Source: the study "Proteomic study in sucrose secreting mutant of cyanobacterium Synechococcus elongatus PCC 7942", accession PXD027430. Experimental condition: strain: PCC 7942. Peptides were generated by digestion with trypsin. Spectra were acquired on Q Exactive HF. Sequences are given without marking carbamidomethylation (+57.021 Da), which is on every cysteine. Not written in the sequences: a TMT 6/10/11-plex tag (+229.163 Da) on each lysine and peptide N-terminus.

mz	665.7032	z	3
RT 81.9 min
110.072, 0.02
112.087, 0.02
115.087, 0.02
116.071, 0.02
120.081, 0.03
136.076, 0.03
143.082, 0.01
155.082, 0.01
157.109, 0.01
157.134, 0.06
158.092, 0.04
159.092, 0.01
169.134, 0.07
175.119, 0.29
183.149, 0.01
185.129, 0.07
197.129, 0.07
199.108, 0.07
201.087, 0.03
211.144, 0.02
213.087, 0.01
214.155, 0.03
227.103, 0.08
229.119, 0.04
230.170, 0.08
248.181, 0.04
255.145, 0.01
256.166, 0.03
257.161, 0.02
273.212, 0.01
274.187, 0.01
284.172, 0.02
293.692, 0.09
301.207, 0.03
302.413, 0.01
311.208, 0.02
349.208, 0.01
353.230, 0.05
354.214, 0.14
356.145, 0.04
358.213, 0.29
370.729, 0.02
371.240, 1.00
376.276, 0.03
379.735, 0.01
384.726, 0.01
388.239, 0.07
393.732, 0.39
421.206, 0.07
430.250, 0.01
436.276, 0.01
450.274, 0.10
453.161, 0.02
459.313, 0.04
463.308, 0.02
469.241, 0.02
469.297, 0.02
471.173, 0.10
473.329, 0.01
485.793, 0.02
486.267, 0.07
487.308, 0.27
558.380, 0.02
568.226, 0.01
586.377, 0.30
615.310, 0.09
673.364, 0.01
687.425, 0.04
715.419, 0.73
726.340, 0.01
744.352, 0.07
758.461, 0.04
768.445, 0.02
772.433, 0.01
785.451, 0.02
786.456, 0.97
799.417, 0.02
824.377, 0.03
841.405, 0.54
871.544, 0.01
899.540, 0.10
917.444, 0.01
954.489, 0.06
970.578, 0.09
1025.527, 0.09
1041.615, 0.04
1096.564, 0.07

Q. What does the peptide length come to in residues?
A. Number of residues: 17.

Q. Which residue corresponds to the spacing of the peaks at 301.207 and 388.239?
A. The two peaks differ by 87.032; this matches serine (S), residue mass 87.032.

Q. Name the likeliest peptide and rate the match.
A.
1. ASVVEAIAALPEEDPVR [almost certain]

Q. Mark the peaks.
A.
mz,ion
175.119,y1
274.187,y2
371.240,y3
486.267,y4
615.310,y5
744.352,y6
841.405,y7
421.206,y7++
954.489,y8
1025.527,y9
1096.564,y10
301.207,b1
388.239,b2
487.308,b3
586.377,b4
715.419,b5
786.456,b6
899.540,b7
970.578,b8
1041.615,b9
157.109,y1-H2O
158.092,y1-NH3
257.161,y2-NH3
353.230,y3-H2O
354.214,y3-NH3
469.241,y4-NH3
726.340,y6-H2O
824.377,y7-NH3
469.297,b3-H2O
768.445,b6-H2O
273.212,a1
459.313,a3
558.380,a4
687.425,a5
758.461,a6
871.544,a7
115.087,int. AA-CO
143.082,int. AA
157.134,int. AI-CO
169.134,int. PV-CO
183.149,int. LP-CO
185.129,int. AI
197.129,int. PV
199.108,int. PE-CO
201.087,int. EA
211.144,int. LP
213.087,int. DP
227.103,int. PE
229.119,int. VE
256.166,int. AIA
356.145,int. PEE
471.173,int. PEED
568.226,int. PEEDP
112.087,R-NH3 immonium
230.170,tag ion

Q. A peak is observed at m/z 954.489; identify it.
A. The m/z 954.489 peak is y8, meaning the last 8 residues (LPEEDPVR), charge 1+.

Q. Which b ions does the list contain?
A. b1, b2, b3, b4, b5, b6, b7, b8 and b9.

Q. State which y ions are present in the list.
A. y1, y2, y3, y4, y5, y6, y7, y8, y9 and y10.